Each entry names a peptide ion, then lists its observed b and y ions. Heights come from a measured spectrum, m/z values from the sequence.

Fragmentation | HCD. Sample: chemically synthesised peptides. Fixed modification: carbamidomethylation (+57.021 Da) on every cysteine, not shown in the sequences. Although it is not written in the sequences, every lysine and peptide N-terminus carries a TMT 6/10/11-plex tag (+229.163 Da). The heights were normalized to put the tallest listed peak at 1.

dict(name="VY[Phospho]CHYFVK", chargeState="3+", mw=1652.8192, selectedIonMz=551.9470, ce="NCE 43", x=[329.239, 376.276, 435.183, 475.344, 516.714, 572.268, 622.413, 663.301, 732.299, 785.476, 869.358], i=[0.23, 1.00, 0.31, 0.56, 0.07, 0.32, 0.62, 0.03, 0.34, 0.20, 0.14], annotation=["b1", "y1", "b4^2", "y2", "b5^2", "b2", "y3", "y7^2", "b3", "y4", "b4"])

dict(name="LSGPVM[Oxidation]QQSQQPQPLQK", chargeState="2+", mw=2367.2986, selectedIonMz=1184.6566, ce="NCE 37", x=[343.254, 376.276, 430.286, 487.308, 504.334, 584.361, 617.418, 683.429, 714.471, 830.464, 842.530, 939.582, 958.523, 1067.641, 1086.582, 1173.614, 1195.700, 1282.732, 1301.672, 1410.790, 1429.731], i=[0.24, 0.39, 0.20, 0.24, 0.30, 0.05, 0.04, 0.27, 1.00, 0.06, 0.04, 0.58, 0.04, 0.04, 0.04, 0.02, 0.03, 0.06, 0.02, 0.02, 0.03], annotation=["b1", "y1", "b2", "b3", "y2", "b4", "y3", "b5", "y4", "b6", "y5", "y6", "b7", "y7", "b8", "b9", "y8", "y9", "b10", "y10", "b11"])

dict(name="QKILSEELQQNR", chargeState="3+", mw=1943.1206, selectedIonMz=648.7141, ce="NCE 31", x=[175.119, 289.162, 358.247, 414.789, 417.220, 471.331, 514.847, 545.279, 579.368, 643.890, 658.363, 700.432, 764.461, 787.406, 793.957, 828.490, 885.512, 916.448, 941.655, 1003.480, 1116.564, 1229.648, 1286.772], i=[0.31, 0.05, 0.40, 0.66, 0.08, 0.91, 0.29, 0.14, 0.49, 1.00, 0.32, 0.61, 0.55, 0.23, 0.31, 0.24, 0.37, 0.17, 0.03, 0.70, 0.39, 0.17, 0.05], annotation=["y1", "y2", "b2^2", "b3^2", "y3", "b4^2", "b5^2", "y4", "b6^2", "b7^2", "y5", "b8^2", "b9^2", "y6", "y11^2", "b10^2", "b11^2", "y7", "b4", "y8", "y9", "y10", "b7"])

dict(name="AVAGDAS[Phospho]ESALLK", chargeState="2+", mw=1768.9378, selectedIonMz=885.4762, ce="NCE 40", x=[301.207, 376.276, 400.276, 471.313, 489.360, 528.334, 602.444, 643.361, 673.481, 714.398, 760.513], i=[0.94, 1.00, 0.59, 0.29, 0.35, 0.09, 0.18, 0.59, 0.11, 0.11, 0.10], annotation=["b1", "y1", "b2", "b3", "y2", "b4", "y3", "b5", "y4", "b6", "y5"])

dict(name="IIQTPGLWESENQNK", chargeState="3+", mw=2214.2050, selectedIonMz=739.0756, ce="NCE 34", x=[343.254, 376.276, 456.338, 490.319, 584.397, 618.377, 685.445, 732.420, 839.519, 861.463, 948.495, 952.603, 1077.537, 1138.682, 1263.617, 1267.725], i=[0.21, 0.57, 0.22, 0.68, 0.45, 0.33, 0.93, 0.47, 0.65, 0.19, 0.39, 1.00, 0.15, 0.15, 0.05, 0.08], annotation=["b1", "y1", "b2", "y2", "b3", "y3", "b4", "y4", "b6", "y5", "y6", "b7", "y7", "b8", "y8", "b9"])

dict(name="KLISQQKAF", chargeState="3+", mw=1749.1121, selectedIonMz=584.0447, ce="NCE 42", x=[166.086, 294.218, 350.760, 407.302, 450.818, 514.847, 578.876, 587.428, 594.381, 700.512, 722.440, 813.596, 850.498, 900.628, 937.530, 1028.687, 1050.615, 1156.745, 1163.699], i=[0.22, 0.89, 1.00, 0.49, 0.31, 0.36, 0.45, 0.60, 0.45, 0.38, 0.36, 0.24, 0.18, 0.19, 0.70, 0.17, 0.20, 0.16, 0.19], annotation=["y1", "b1^2", "b2^2", "b3^2", "b4^2", "b5^2", "b6^2", "b1", "y3", "b2", "y4", "b3", "y5", "b4", "y6", "b5", "y7", "b6", "y8"])

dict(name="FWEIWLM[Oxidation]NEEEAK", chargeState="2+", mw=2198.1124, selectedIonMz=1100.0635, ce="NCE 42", x=[376.276, 377.239, 447.313, 563.318, 576.355, 692.361, 705.398, 805.445, 834.441, 948.484, 991.524, 1104.608], i=[0.31, 0.71, 0.32, 0.33, 0.14, 1.00, 0.10, 0.38, 0.04, 0.07, 0.13, 0.04], annotation=["y1", "b1", "y2", "b2", "y3", "b3", "y4", "b4", "y5", "y6", "b5", "b6"])

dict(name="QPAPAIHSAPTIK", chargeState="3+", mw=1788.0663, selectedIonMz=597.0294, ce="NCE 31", x=[344.234, 358.229, 376.276, 472.779, 489.360, 491.798, 516.295, 526.319, 551.814, 590.407, 632.385, 650.864, 687.460, 694.409, 707.406, 716.430, 758.497, 807.493, 845.529, 982.588, 1031.583, 1102.621], i=[0.06, 0.11, 0.13, 0.43, 0.07, 0.15, 0.51, 0.07, 0.24, 0.05, 0.02, 0.01, 1.00, 0.24, 0.01, 0.07, 0.26, 0.58, 0.36, 0.05, 0.01, 0.01], annotation=["y4^2", "b1", "y1", "b7^2", "y2", "y7^2", "b8^2", "b3", "b9^2", "y3", "y10^2", "b11^2", "y4", "b5", "b12^2", "y12^2", "y5", "b6", "y6", "y7", "b8", "b9"])

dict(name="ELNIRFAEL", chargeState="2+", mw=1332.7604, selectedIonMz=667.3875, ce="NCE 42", x=[132.102, 261.145, 318.179, 332.182, 359.213, 428.266, 472.297, 501.800, 537.319, 586.340, 601.840, 635.351, 699.424, 748.435, 862.478, 975.562], i=[0.09, 0.03, 0.01, 0.02, 0.50, 0.35, 0.34, 0.04, 0.07, 1.00, 0.09, 0.09, 0.26, 0.05, 0.16, 0.18], annotation=["y1", "y2", "y5^2", "y3", "b1", "b5^2", "b2", "b6^2", "b7^2", "b3", "b8^2", "y5", "b4", "y6", "y7", "y8"])

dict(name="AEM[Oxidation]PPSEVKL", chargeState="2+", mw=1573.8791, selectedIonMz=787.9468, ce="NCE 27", x=[301.207, 430.250, 489.360, 499.808, 573.326, 577.285, 588.428, 674.338, 717.471, 722.400, 901.556, 987.465, 998.608, 1086.534, 1145.644, 1274.686], i=[0.28, 0.70, 0.19, 0.22, 0.04, 1.00, 0.21, 0.11, 0.05, 0.82, 0.13, 0.13, 0.87, 0.08, 0.21, 0.07], annotation=["b1", "b2", "y2", "y7^2", "y8^2", "b3", "y3", "b4", "y4", "b9^2", "y6", "b7", "y7", "b8", "y8", "y9"])

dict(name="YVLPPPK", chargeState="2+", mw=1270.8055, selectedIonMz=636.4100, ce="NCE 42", x=[334.221, 376.276, 393.234, 473.328, 492.302, 570.381, 605.386, 667.434, 702.439, 780.518], i=[0.03, 0.54, 1.00, 0.48, 0.67, 0.47, 0.23, 0.34, 0.01, 0.02], annotation=["y4^2", "y1", "b1", "y2", "b2", "y3", "b3", "y4", "b4", "y5"])

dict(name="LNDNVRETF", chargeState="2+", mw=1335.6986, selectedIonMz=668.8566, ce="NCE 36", x=[166.086, 267.134, 343.254, 457.297, 471.272, 535.793, 552.278, 572.324, 586.317, 651.346, 686.367, 765.389, 785.435, 880.416, 994.459], i=[0.19, 0.10, 0.22, 0.15, 0.30, 0.14, 0.07, 1.00, 0.16, 0.10, 0.74, 0.78, 0.32, 0.09, 0.38], annotation=["y1", "y2", "b1", "b2", "b6^2", "b7^2", "y4", "b3", "b8^2", "y5", "b4", "y6", "b5", "y7", "y8"])

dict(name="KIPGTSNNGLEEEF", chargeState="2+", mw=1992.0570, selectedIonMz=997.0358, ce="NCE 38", x=[166.086, 295.129, 424.171, 578.858, 587.428, 635.880, 664.390, 700.512, 720.932, 785.454, 849.975, 854.586, 914.496, 955.634, 1042.666, 1156.709, 1270.752, 1327.773], i=[0.15, 0.02, 0.01, 0.30, 0.99, 0.54, 1.00, 0.56, 0.19, 0.17, 0.05, 0.04, 0.02, 0.05, 0.02, 0.05, 0.03, 0.02], annotation=["y1", "y2", "y3", "b7^2", "b1", "b8^2", "b9^2", "b2", "b10^2", "b11^2", "b12^2", "b4", "b13^2", "b5", "b6", "b7", "b8", "b9"])

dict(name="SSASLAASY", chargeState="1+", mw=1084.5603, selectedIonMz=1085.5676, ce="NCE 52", x=[182.081, 269.113, 317.202, 404.234, 475.271, 562.303, 675.387], i=[0.05, 0.01, 0.66, 1.00, 0.61, 0.36, 0.02], annotation=["y1", "y2", "b1", "b2", "b3", "b4", "b5"])